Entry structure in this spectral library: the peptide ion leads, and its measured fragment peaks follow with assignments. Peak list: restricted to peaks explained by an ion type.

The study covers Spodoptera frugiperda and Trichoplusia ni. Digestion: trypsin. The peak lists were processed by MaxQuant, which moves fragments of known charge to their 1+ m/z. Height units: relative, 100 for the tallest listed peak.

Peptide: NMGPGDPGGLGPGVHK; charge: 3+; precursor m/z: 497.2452
127.087; 5 int(GP-CO),
129.103; 3 y1-H2O,
130.087; 3 y1-NH3,
147.113; 7 y1,
155.082; 7 int(GP),
212.103; 8 int(GPG),
218.096; 20 a2,
229.064; 6 b2-NH3,
246.091; 15 b2,
266.162; 5 y2-H2O,
269.161; 4 y5²⁺,
270.109; 14 int(PGD),
284.172; 13 y2,
303.112; 4 b3,
325.188; 2 int(PGGL),
327.130; 26 int(GPGD),
440.263; 3 y4,
537.315; 13 y5,
572.214; 3 b6,
594.337; 6 y6,
707.418; 4 y7,
764.444; 8 y8,
766.283; 5 b9-NH3,
783.308; 8 b9,
821.463; 15 y9,
918.517; 100 y10,
1090.559; 7 y12,
1226.638; 2 y14-H2O,
1244.641; 18 y14
Match probability: 0.99

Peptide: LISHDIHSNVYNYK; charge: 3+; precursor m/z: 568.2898
129.102; 6 y1-H2O,
130.087; 5 y1-NH3,
136.076; 15 imm(Y),
147.113; 5 y1,
199.181; 42 a2,
225.099; 17 int(SH),
227.174; 8 b2,
310.180; 6 y2,
340.126; 24 int(SHD),
509.255; 5 b9²⁺,
566.287; 5 b5,
686.345; 7 y5,
695.330; 15 y11²⁺,
795.388; 6 y13²⁺,
887.431; 27 y7,
1024.485; 17 y8,
1252.594; 5 y10,
1459.682; 17 y12-NH3,
1476.690; 100 y12
Match probability: 0.99

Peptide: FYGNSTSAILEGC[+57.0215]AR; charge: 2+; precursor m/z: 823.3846
120.081; 41 imm(F),
136.076; 57 imm(Y),
283.145; 81 a2,
311.138; 14 b2,
463.208; 42 y4,
592.250; 28 y5,
705.335; 100 y6,
818.422; 87 y7,
889.458; 37 y8,
976.498; 63 y9,
1077.538; 95 y10,
1164.567; 46 y11,
1278.615; 9 y12,
1318.603; 15 y13-NH3,
1335.635; 87 y13
Match probability: 0.99

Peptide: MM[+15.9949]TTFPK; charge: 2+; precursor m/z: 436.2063
120.081; 6 imm(F),
129.102; 17 y1-H2O,
130.086; 5 y1-NH3,
147.113; 17 y1,
215.084; 8 b2-CH4SO,
226.155; 17 y2-H2O,
244.166; 100 y2,
249.090; 6 int(M[+15.9949]T),
279.083; 25 b2,
361.682; 4 y6-H2O²⁺,
380.130; 2 b3,
391.234; 28 y3,
427.204; 5 precursor-H2O²⁺,
463.168; 8 b4-H2O,
481.180; 2 b4,
492.282; 15 y4,
564.247; 8 b5-CH4SO,
575.320; 7 y5-H2O,
593.330; 82 y5,
610.235; 4 b5-H2O,
676.367; 59 y6-CH4SO,
722.354; 15 y6-H2O,
740.366; 73 y6,
871.404; 17 precursor
Match probability: 0.99